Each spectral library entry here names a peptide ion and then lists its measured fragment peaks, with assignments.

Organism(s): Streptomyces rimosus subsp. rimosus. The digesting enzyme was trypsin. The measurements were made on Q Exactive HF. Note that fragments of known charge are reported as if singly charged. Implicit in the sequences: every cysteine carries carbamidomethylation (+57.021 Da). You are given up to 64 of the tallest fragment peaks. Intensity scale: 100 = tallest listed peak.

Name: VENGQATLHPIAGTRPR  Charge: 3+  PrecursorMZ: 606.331
-----
129.1028 = 28,
130.0863 = 3,
136.0754 = 3,
141.0654 = 5,
147.1124 = 6,
159.0763 = 4,
166.0608 = 2,
175.1198 = 16 y1,
183.1124 = 3,
185.1291 = 2,
187.0717 = 8,
187.1078 = 5,
191.0829 = 6,
200.1032 = 2,
201.1240 = 9 a2,
212.1397 = 3,
215.1397 = 4,
218.1505 = 2,
229.1187 = 4 b2,
230.1503 = 8,
235.1189 = 4,
237.1235 = 3,
245.0775 = 2,
274.1891 = 3,
284.0894 = 2,
294.1821 = 5,
301.1312 = 2,
302.0995 = 26,
310.2140 = 2,
313.1877 = 5,
316.1500 = 2,
346.1253 = 3,
347.7363 = 2,
373.1723 = 7,
385.1369 = 3,
390.2032 = 2,
401.1674 = 3,
405.2169 = 3,
406.7740 = 2,
422.2452 = 2,
456.3096 = 4,
502.2198 = 3,
513.8222 = 10,
542.3005 = 12,
574.7936 = 2,
583.3945 = 53,
588.2820 = 10,
589.3381 = 2,
597.8508 = 3,
711.4922 = 14,
794.9381 = 7 y15 2+,
795.4288 = 7,
812.5390 = 37,
859.4697 = 4 y16 2+,
867.5247 = 11 y8,
873.4534 = 2,
911.6138 = 4,
1004.5787 = 3 y9,
1026.6331 = 6,
1038.6227 = 2,
1212.7030 = 100,
1218.7162 = 5 y11,
1289.7466 = 13 y12,
1474.8406 = 8 y14
-----
Match probability: 0.99

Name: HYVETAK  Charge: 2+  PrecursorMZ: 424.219
-----
66.9379 = 3,
70.0656 = 4,
72.0813 = 4 V immonium,
74.0605 = 5 T immonium,
84.0816 = 26 K-NH3 immonium,
86.0970 = 1,
106.0416 = 1,
106.0488 = 1,
110.0718 = 100 H immonium,
112.0873 = 1,
120.0813 = 7,
129.1027 = 27 y1-H2O,
130.0867 = 16 y1-NH3,
136.0756 = 3 Y immonium,
138.0661 = 3,
147.1131 = 20 y1,
175.1195 = 5,
191.0805 = 5,
191.0993 = 1,
191.1174 = 6,
193.1087 = 3,
195.0881 = 2,
201.1239 = 1 y2-NH3,
218.1501 = 7 y2,
219.1129 = 1,
221.1043 = 2,
228.1118 = 1,
229.1197 = 1 internal-VE,
233.7751 = 1,
235.1447 = 3 internal-YV-CO,
242.1155 = 2,
263.1395 = 4 internal-YV,
273.1351 = 19 a2,
301.1304 = 23 b2,
306.8397 = 1,
313.6866 = 1,
319.1985 = 8 y3,
330.1648 = 1 internal-VET,
360.2067 = 2,
382.1883 = 8 b3-H2O,
392.1827 = 7 internal-YVE,
392.7258 = 2,
400.1966 = 5 b3,
415.2072 = 1,
415.7191 = 2,
430.2315 = 1 y4-H2O,
448.2406 = 2 y4,
529.2416 = 5 b4,
547.3116 = 7 y5,
563.2599 = 2,
612.2751 = 5 b5-H2O,
631.2902 = 1,
646.2986 = 3,
655.1462 = 1,
683.3193 = 2 b6-H2O,
710.3773 = 11 y6,
762.9301 = 1
-----
Match probability: 0.99

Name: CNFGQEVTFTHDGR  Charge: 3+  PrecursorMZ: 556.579
-----
120.0814 = 50 F immonium,
129.1028 = 21,
133.0436 = 35 a1,
136.0762 = 15,
147.1133 = 12,
175.1196 = 29 y1,
180.1023 = 7,
184.0724 = 13,
185.1655 = 54,
186.0880 = 18 internal-GQ,
197.1296 = 9,
201.1240 = 56 internal-VT,
213.1604 = 31,
215.1395 = 10,
221.1285 = 9,
225.0979 = 9,
229.1190 = 22 internal-EV,
230.0602 = 30,
232.1412 = 49 y2,
239.1148 = 10 internal-TH,
242.6177 = 11 y4 2+,
243.1357 = 9,
258.0553 = 18 b2-NH3,
275.0815 = 35 b2,
298.1040 = 7,
312.1553 = 8,
315.1308 = 12 internal-GQE,
321.1793 = 8,
342.2035 = 24,
345.2247 = 12,
347.1691 = 16 y3,
422.1497 = 9 b3,
436.2063 = 9,
484.2272 = 25 y4,
529.2744 = 10,
585.2757 = 48 y5,
622.2888 = 14,
656.2906 = 28,
696.4200 = 8,
705.3245 = 17,
732.3447 = 53 y6,
767.4560 = 9,
769.3417 = 27,
815.3769 = 8 y7-H2O,
818.4248 = 10,
833.3931 = 100 y7,
858.4497 = 11,
872.4893 = 10,
880.4079 = 9,
882.4094 = 18,
898.4192 = 30,
908.5201 = 8,
932.4612 = 28 y8,
973.5316 = 12,
1011.4944 = 8,
1043.4993 = 11 y9-H2O,
1061.5059 = 21 y9,
1092.5887 = 25,
1113.6213 = 69,
1171.5486 = 20 y10-H2O,
1233.6486 = 16,
1245.5814 = 15,
1453.7352 = 24,
1724.9023 = 14
-----
Match probability: 0.99